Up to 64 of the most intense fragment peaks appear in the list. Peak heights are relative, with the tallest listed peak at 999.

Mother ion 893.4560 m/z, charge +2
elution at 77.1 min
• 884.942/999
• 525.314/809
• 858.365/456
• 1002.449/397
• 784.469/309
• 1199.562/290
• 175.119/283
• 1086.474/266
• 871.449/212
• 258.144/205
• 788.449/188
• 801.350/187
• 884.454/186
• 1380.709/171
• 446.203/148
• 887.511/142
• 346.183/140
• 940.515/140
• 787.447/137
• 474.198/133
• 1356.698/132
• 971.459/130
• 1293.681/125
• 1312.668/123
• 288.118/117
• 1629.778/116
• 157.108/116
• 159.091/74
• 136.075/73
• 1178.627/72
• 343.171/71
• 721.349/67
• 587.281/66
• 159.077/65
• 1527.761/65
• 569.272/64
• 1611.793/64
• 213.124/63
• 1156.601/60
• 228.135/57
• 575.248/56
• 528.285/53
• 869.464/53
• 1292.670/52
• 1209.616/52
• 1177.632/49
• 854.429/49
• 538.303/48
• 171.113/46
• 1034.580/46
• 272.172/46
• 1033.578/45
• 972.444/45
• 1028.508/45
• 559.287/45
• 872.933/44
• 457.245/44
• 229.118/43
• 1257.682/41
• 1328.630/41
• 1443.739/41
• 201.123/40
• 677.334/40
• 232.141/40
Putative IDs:
1. RGEWTGWEPTQLLGR (99%)
Mods: none; Precursor mass error: +0.9 ppm; Intensity explained: 33%; Protein's organism: Paracoccus denitrificans; Precursor neutral mass: 1784.897 Da; Residues whose order the peaks leave open: G2-E3, W4-T5, G6-E8, P9-L12
Peak annotations: 884.94 p-NH3^2, 1002.45 b_8, 784.47 y_7, 175.12 y_1, 884.45 p-H2O^2, 1629.78 y_14, 157.11 y_1-H2O, 159.09 immonium W, 343.17 b_3, 721.35 b_12^2, 1611.79 b_14, 1156.60 y_10, 1443.74 y_12, 232.14 y_2
Likely interfering peptide: TADWIIDIGPEGGDGGGR [z=2] - 288.12 b_3, 346.18 y_4, 474.20 b_4, 587.28 b_5, 801.35 y_9, 858.37 y_10, 971.46 y_11, 1086.47 y_12, 1199.56 y_13

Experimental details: Source species: Paracoccus denitrificans SD1. The enzyme used for digestion was trypsin. MS/MS on Orbitrap Exploris 480, fragmentation by HCD.